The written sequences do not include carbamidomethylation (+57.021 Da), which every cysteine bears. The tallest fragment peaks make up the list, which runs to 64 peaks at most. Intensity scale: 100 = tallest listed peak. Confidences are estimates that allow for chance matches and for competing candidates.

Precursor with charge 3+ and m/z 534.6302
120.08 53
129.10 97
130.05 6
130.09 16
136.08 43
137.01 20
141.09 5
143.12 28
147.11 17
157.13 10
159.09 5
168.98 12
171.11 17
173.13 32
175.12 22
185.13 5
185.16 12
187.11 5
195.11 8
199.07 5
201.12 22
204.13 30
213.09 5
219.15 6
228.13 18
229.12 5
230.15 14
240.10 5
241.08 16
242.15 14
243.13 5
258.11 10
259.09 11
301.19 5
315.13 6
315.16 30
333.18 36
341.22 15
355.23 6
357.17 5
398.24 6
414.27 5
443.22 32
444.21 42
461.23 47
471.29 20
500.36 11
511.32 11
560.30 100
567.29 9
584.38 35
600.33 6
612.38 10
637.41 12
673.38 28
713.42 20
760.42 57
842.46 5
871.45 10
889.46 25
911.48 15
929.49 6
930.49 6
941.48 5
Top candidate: TKALGLEESLVQEGK
Confidence: 99%
Formula: C69H120N18O25
Precursor mass error: +1.0 ppm
Share of listed intensity explained: 77%
Bond coverage: 13 of 14
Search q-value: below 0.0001
Neutral mass: 1600.869 Da
Residues whose order the peaks leave open: T1-K2
Peak identities: y5 = 560.30, y1-H2O = 129.10, y7 = 760.42, y4 = 461.23, y4-NH3 = 444.21, y3 = 333.18, b6 = 584.38, y4-H2O = 443.22, internal SL-CO = 173.13, y2 = 204.13, y3-H2O = 315.16, internal LG-CO = 143.12, y6 = 673.38, y8 = 889.46, internal SL = 201.12, b5 = 471.29, b7 = 713.42, internal VQ = 228.13, y1 = 147.11, internal LG = 171.11, y1-NH3 = 130.09, internal EE-H2O = 241.08, b9-H2O = 911.48, internal LVQ = 341.22, internal ALG = 242.15, b2 = 230.15, internal EE = 259.09, internal QE = 258.11, internal AL-CO = 157.13, y8-H2O = 871.45, internal ALGL = 355.23, b9 M+1 = 930.49, b9 = 929.49, internal QEG = 315.13, y2-NH3 = 187.11, internal QE-H2O = 240.10, internal AL = 185.13, b8 = 842.46, internal LE = 243.13, internal VQE = 357.17, b3 = 301.19, b4 = 414.27

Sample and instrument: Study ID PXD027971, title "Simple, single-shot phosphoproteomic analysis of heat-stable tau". Species in the dataset: Macaca mulatta and Rattus norvegicus. Digestion of the proteins employed trypsin. Measured on Q Exactive.